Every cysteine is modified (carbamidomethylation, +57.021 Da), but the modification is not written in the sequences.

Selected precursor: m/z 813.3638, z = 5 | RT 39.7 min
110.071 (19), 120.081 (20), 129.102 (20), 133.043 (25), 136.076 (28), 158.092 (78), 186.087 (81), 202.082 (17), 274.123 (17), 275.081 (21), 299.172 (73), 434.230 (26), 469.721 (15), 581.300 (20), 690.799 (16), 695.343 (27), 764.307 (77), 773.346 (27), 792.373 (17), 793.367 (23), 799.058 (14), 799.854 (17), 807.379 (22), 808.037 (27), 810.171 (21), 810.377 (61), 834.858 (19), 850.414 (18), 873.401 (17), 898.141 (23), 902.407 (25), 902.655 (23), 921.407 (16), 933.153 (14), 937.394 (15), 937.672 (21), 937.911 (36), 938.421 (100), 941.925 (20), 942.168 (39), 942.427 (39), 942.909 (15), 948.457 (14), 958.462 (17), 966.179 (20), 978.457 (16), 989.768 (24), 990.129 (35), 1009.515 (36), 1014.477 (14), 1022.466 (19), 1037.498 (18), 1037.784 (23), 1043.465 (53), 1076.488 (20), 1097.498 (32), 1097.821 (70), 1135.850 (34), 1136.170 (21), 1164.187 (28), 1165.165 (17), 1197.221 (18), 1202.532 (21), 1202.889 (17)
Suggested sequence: NALCNSLYCPDHM[+15.9949]VDNVQSEHLHQFVQN[+0.9840]NFTSAR (80%); NALCNSLYCPDHM[+15.9949]VDNVQSEHLHQFVQNN[+0.9840]FTSAR (5%); another sequence or form (15%)
The peaks do not settle the modification site.
Peak identities for the leading candidate: 110.071 is imm H | 120.081 is imm F | 133.043 is imm C(cam) | 136.076 is imm Y | 158.092 is a2 | 186.087 is b2 | 202.082 is int. NS | 274.123 is int. LC | 275.081 is int. CN | 299.172 is b3 | 434.230 is y4 | 469.721 is y8(2+) | 581.300 is y5 | 695.343 is y6 | 773.346 is b7 | 792.373 is y7-H2O | 810.377 is y7 | 850.414 is y14(2+) | 873.401 is y22(3+) | 921.407 is y8-NH3 | 938.421 is y8 | 958.462 is y16(2+) | 989.768 is y25(3+) | 1022.466 is y17(2+) | 1037.498 is y9 | 1097.498 is y27(3+) | 1164.187 is y29(3+)

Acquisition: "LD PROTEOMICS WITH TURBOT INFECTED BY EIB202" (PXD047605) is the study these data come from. Source organism: Scophthalmus maximus. Experimental condition: material: liver lipid droplets; time: 48 hours post-injection; treatment: PBS injection (control). Protease for the digest: trypsin. Data were collected with HCD fragmentation on Q Exactive HF.